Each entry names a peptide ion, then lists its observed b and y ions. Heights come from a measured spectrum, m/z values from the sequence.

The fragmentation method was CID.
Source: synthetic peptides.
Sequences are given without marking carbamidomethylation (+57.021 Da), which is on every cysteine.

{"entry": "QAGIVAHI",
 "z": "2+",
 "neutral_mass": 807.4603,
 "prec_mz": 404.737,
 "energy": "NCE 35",
 "mz_values": [339.19, 340.20, 439.27, 609.37],
 "intensity_values": [0.08, 0.27, 1.00, 0.12],
 "ion": ["b7^2", "y3", "y4", "y6"]}

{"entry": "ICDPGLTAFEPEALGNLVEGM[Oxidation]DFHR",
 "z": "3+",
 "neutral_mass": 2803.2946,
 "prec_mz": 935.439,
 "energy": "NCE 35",
 "mz_values": [274.12, 389.15, 389.67, 459.25, 543.22, 574.27, 645.80, 656.31, 702.34, 757.35, 778.33, 828.39, 850.91, 907.37, 915.43, 975.46, 988.96, 1006.44, 1024.48, 1075.00, 1104.50, 1131.55, 1160.06, 1208.58, 1233.57, 1266.10, 1290.59, 1330.60, 1346.11, 1700.81],
 "intensity_values": [0.02, 0.07, 0.01, 0.01, 0.02, 0.01, 0.01, 0.11, 0.02, 0.06, 0.04, 0.05, 0.16, 0.07, 0.10, 0.03, 0.21, 0.02, 0.24, 0.47, 0.05, 0.06, 0.09, 1.00, 0.02, 0.52, 0.02, 0.01, 0.02, 0.01],
 "ion": ["b2", "b3", "y6^2", "y3", "b5", "y4", "y11^2", "b6", "y12^2", "b7", "y6", "b8", "y15^2", "y7", "y16^2", "b9", "y17^2", "y8", "y18^2", "y19^2", "b10", "y20^2", "y21^2", "y22^2", "y10", "y23^2", "y11", "b12", "y24^2", "y15"]}

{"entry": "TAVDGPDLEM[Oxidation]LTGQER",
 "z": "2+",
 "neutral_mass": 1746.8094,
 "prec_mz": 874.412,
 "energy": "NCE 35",
 "mz_values": [272.16, 304.16, 387.19, 432.22, 444.21, 489.24, 490.23, 546.77, 590.29, 652.81, 656.29, 681.32, 703.37, 738.84, 769.37, 788.37, 823.89, 850.41, 898.42, 979.45, 1045.45, 1092.54, 1158.53, 1207.56, 1259.58, 1304.62, 1316.60, 1361.64, 1444.66, 1476.66, 1573.71, 1575.73],
 "intensity_values": [0.03, 0.09, 0.12, 0.08, 0.05, 0.71, 0.10, 0.01, 0.60, 0.35, 0.09, 0.67, 0.35, 0.77, 0.20, 1.00, 0.03, 0.58, 0.11, 0.86, 0.12, 0.31, 0.17, 0.06, 0.22, 0.52, 0.03, 0.60, 0.08, 0.30, 0.07, 0.03],
 "ion": ["b3", "y2", "b4", "y3", "b5", "y4", "y8^2", "y9^2", "y5", "y11^2", "b7", "y12^2", "y6", "y13^2", "b8", "y14^2", "y15^2", "y7", "b9", "y8", "b10", "y9", "b11", "y10", "b12", "y11", "b13", "y12", "b14", "y13", "b15", "y14"]}

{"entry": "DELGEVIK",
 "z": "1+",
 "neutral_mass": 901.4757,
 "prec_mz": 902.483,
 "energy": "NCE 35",
 "mz_values": [260.20, 358.16, 359.27, 415.18, 488.31, 544.22, 545.33, 643.29, 658.41, 756.38, 787.46],
 "intensity_values": [0.02, 0.16, 0.21, 0.07, 0.06, 0.37, 0.24, 0.68, 0.87, 0.24, 1.00],
 "ion": ["y2", "b3", "y3", "b4", "y4", "b5", "y5", "b6", "y6", "b7", "y7"]}

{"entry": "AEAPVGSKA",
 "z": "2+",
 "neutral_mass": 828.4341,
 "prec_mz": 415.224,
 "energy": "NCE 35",
 "mz_values": [201.09, 218.15, 272.12, 279.67, 305.18, 315.18, 362.20, 369.18, 370.70, 379.71, 461.27, 468.25, 525.27, 558.32, 612.30, 629.36, 740.39, 758.40],
 "intensity_values": [0.86, 0.03, 0.48, 0.08, 0.03, 0.22, 0.22, 0.03, 0.68, 0.14, 0.03, 0.09, 0.01, 0.93, 0.15, 1.00, 0.02, 0.02],
 "ion": ["b2", "y2", "b3", "y6^2", "y3", "y7^2", "y4", "b4", "b8^2", "y8^2", "y5", "b5", "b6", "y6", "b7", "y7", "b8", "y8"]}

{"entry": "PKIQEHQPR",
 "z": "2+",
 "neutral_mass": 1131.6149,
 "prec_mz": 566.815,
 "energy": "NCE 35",
 "mz_values": [175.12, 226.15, 272.17, 298.67, 333.67, 339.24, 367.20, 397.70, 400.23, 431.23, 454.24, 467.30, 479.76, 518.29, 537.29, 596.34, 666.33, 733.40, 794.39, 861.46, 907.47, 958.51, 1035.57],
 "intensity_values": [0.20, 0.31, 0.40, 0.05, 0.04, 0.29, 0.04, 0.09, 0.44, 0.07, 0.49, 0.18, 0.15, 0.84, 0.95, 0.22, 0.35, 0.40, 0.89, 0.42, 1.00, 0.13, 0.04],
 "ion": ["y1", "b2", "y2", "b5^2", "y5^2", "b3", "b6^2", "y6^2", "y3", "b7^2", "y7^2", "b4", "b8^2", "y8^2", "y4", "b5", "y5", "b6", "y6", "b7", "y7", "b8", "y8"]}

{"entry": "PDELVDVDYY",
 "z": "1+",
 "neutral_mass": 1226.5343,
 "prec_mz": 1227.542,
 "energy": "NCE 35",
 "mz_values": [455.21, 554.28, 559.24, 669.31, 768.38, 773.34, 883.40, 886.42, 1046.47, 1130.49],
 "intensity_values": [0.15, 0.30, 0.01, 0.58, 0.36, 0.02, 0.68, 0.05, 1.00, 0.02],
 "ion": ["b4", "b5", "y4", "b6", "b7", "y6", "b8", "y7", "b9", "y9"]}

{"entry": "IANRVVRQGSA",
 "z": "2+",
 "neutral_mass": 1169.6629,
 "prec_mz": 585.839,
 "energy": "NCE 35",
 "mz_values": [177.09, 185.13, 234.11, 299.17, 309.17, 327.21, 358.71, 362.17, 405.26, 436.76, 455.27, 469.29, 493.78, 497.80, 518.27, 529.30, 541.31, 554.34, 617.34, 653.41, 716.40, 809.51],
 "intensity_values": [0.04, 0.08, 0.04, 0.08, 0.02, 0.10, 0.04, 0.08, 0.80, 0.20, 0.57, 0.31, 0.22, 0.24, 0.82, 0.22, 0.86, 0.90, 0.63, 0.84, 1.00, 0.20],
 "ion": ["y2", "b2", "y3", "b3", "y6^2", "b6^2", "y7^2", "y4", "b7^2", "y8^2", "b4", "b8^2", "y9^2", "b9^2", "y5", "y10^2", "b10^2", "b5", "y6", "b6", "y7", "b7"]}

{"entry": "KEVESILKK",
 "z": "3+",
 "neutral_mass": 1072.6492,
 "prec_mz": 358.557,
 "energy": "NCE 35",
 "mz_values": [147.11, 194.65, 251.19, 275.21, 287.15, 294.71, 343.69, 388.29, 408.76, 464.28, 473.28, 486.26, 501.38, 573.29, 588.41],
 "intensity_values": [0.22, 0.11, 0.11, 0.17, 0.11, 0.67, 0.17, 1.00, 0.33, 0.44, 0.89, 0.17, 0.50, 0.28, 0.11],
 "ion": ["y1", "y3^2", "y4^2", "y2", "b5^2", "y5^2", "b6^2", "y3", "y7^2", "b8^2", "y8^2", "b4", "y4", "b5", "y5"]}

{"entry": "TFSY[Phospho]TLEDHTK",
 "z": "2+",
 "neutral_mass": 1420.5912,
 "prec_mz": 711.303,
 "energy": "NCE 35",
 "mz_values": [248.16, 249.12, 315.15, 336.16, 385.22, 500.25, 543.73, 579.19, 587.73, 629.29, 638.25, 660.78, 680.23, 742.37, 793.32, 843.42, 922.36, 1037.39, 1086.45, 1173.48, 1174.45, 1275.49],
 "intensity_values": [0.05, 0.10, 0.01, 0.03, 0.11, 0.27, 0.05, 0.11, 1.00, 0.36, 0.03, 0.20, 0.11, 0.21, 0.03, 0.38, 0.06, 0.09, 0.19, 0.74, 0.27, 0.07],
 "ion": ["y2", "b2", "y5^2", "b3", "y3", "y4", "y8^2", "b4", "b9^2", "y5", "b10^2", "y10^2", "b5", "y6", "b6", "y7", "b7", "b8", "y8", "y9", "b9", "b10"]}

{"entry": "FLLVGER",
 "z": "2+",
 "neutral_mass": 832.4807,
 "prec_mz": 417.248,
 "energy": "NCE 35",
 "mz_values": [261.16, 287.17, 304.16, 361.18, 374.24, 460.25, 473.31, 573.34, 686.42],
 "intensity_values": [0.47, 0.03, 0.02, 0.27, 0.19, 0.29, 0.13, 1.00, 0.02],
 "ion": ["b2", "y5^2", "y2", "y3", "b3", "y4", "b4", "y5", "y6"]}

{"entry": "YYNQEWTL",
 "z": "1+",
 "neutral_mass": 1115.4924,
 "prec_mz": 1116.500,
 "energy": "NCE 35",
 "mz_values": [327.13, 441.18, 569.24, 676.33, 698.28, 790.37, 884.36, 953.44, 985.41],
 "intensity_values": [0.01, 0.04, 0.17, 0.08, 0.69, 0.12, 1.00, 0.02, 0.75],
 "ion": ["b2", "b3", "b4", "y5", "b5", "y6", "b6", "y7", "b7"]}

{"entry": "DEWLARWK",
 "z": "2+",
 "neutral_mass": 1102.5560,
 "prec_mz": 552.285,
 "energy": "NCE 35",
 "mz_values": [245.08, 333.19, 337.21, 386.19, 430.25, 431.16, 489.29, 494.77, 544.24, 560.33, 615.28, 673.41, 771.38, 859.49, 957.46],
 "intensity_values": [0.12, 0.11, 0.01, 0.05, 1.00, 0.41, 0.19, 0.78, 0.15, 0.54, 0.04, 0.69, 0.26, 0.25, 0.19],
 "ion": ["b2", "y2", "y5^2", "b6^2", "y6^2", "b3", "y3", "y7^2", "b4", "y4", "b5", "y5", "b6", "y6", "b7"]}

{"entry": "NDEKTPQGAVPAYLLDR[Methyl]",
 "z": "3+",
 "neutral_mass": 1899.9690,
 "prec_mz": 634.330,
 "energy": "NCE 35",
 "mz_values": [230.08, 304.16, 359.12, 417.25, 431.25, 471.22, 480.78, 487.21, 520.75, 530.33, 569.28, 588.26, 604.80, 657.36, 686.33, 693.39, 707.89, 742.87, 764.43, 771.94, 799.41, 813.37, 836.46, 861.48, 941.43, 960.55, 1040.50],
 "intensity_values": [0.02, 0.02, 0.01, 0.03, 0.55, 0.20, 0.03, 0.02, 1.00, 0.03, 0.02, 0.04, 0.04, 0.01, 0.03, 0.06, 0.01, 0.02, 0.02, 0.03, 0.04, 0.02, 0.07, 0.90, 0.06, 0.02, 0.21],
 "ion": ["b2", "y2", "b3", "y3", "y7^2", "b9^2", "y8^2", "b4", "b10^2", "y4", "b11^2", "b5", "b12^2", "y12^2", "b13^2", "y5", "y13^2", "b14^2", "y6", "y14^2", "b15^2", "b7", "y15^2", "y7", "b9", "y8", "b10"]}